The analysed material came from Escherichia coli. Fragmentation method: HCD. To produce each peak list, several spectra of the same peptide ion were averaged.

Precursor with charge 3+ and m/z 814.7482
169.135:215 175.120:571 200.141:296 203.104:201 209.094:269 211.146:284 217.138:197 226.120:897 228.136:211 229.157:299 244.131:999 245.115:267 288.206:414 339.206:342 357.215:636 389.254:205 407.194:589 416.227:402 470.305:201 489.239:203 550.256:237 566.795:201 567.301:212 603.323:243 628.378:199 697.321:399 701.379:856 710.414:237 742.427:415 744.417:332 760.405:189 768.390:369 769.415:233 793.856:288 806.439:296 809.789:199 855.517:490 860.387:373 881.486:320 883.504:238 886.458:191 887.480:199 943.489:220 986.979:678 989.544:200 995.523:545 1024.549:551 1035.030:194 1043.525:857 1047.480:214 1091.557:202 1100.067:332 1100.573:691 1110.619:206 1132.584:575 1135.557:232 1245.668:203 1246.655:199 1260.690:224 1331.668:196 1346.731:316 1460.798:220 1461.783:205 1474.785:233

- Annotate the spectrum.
  * 175.120 = y1 +R
* 389.254 = y3 +LT
* 768.390 = y6 +TYD
* 881.486 = y7 +I
* 995.523 = y8 +N
* 1132.584 = y9 +H
* 566.795 = y9^2
* 1245.668 = y10 +L
* 1346.731 = y11 +T
* 986.979 = y16^2
* 1043.525 = y17^2 +L
* 1100.067 = y18^2 +I
* 244.131 = b2 +DK
* 357.215 = b3 +I
* 470.305 = b4 +L
* 1091.557 = y18-17^2
* 226.120 = b2-18
* 339.206 = b3-18
* 200.141 = int(NI-28)
* 228.136 = int(NI)
* 567.301 = y9^2 13C
* 1100.573 = y18^2 13C
* 1246.655 = y10 13C

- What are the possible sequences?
  DKILSDNYFTLHNITYDLTR (prob. 99%)

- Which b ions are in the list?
  b2, b3 and b4.